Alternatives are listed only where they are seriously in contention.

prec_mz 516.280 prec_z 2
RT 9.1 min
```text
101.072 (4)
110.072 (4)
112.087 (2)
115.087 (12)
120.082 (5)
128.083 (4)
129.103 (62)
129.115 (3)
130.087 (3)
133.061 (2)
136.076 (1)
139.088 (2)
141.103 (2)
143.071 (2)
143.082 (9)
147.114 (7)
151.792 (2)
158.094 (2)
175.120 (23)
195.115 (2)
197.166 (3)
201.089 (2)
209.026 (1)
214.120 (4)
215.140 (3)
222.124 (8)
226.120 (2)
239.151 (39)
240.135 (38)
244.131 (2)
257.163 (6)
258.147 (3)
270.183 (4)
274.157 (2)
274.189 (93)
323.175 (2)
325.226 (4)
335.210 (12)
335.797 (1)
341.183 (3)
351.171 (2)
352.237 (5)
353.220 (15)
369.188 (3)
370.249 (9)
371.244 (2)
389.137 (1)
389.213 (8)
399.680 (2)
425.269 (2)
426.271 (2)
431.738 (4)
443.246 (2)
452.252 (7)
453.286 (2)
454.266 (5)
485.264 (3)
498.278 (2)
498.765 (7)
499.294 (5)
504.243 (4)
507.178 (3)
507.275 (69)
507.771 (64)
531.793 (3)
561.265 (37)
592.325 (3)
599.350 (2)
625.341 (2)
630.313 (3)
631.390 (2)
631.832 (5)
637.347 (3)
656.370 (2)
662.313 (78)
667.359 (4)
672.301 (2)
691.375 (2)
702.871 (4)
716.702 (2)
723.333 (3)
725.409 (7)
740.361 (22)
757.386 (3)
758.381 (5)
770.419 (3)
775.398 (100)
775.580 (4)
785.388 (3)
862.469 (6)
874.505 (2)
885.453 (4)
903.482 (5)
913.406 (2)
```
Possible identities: {"QKLTGDDVR": "99%"}
PTMs: none | Molecular formula: C42H74N14O16 | Cleavages seen: 8 of 8 | Source protein: DNA gyrase subunit B (gyrB, A0A4V0YQB4) | Precursor neutral mass: 1030.545 Da
Peak assignments: 101.07 is a1 | 112.09 is imm. R-17 | 129.12 is imm. R | 158.09 is y1-17 | 175.12 is y1 | 215.14 is int. LT | 239.15 is b2-18 | 240.14 is b2-17 | 257.16 is b2 | 274.19 is y2 | 352.24 is b3-18 | 353.22 is b3-17 | 370.25 is b3 | 389.21 is y3 | 443.25 is y8-18^2 | 452.25 is y8^2 | 453.29 is b4-18 | 454.27 is b4-17 | 504.24 is y4 | 507.28 is precursor-18^2 | 507.77 is precursor-17^2 | 561.27 is y5 | 625.34 is b6-18 | 662.31 is y6 | 740.36 is b7-18 | 757.39 is y7-18 | 775.40 is y7

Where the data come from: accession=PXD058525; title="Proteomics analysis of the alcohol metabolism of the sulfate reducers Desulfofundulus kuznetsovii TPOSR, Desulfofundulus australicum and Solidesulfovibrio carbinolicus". The sample: material: cells; genotype: wild type; treatment: electron donor: methanol; dose: 20 mM; medium: sulfate basal medium with cobalt and vitamin B12; time: mid-exponential phase. The proteins had been digested by trypsin. Fragmentation by HCD; spectra measured on Orbitrap Exploris 480.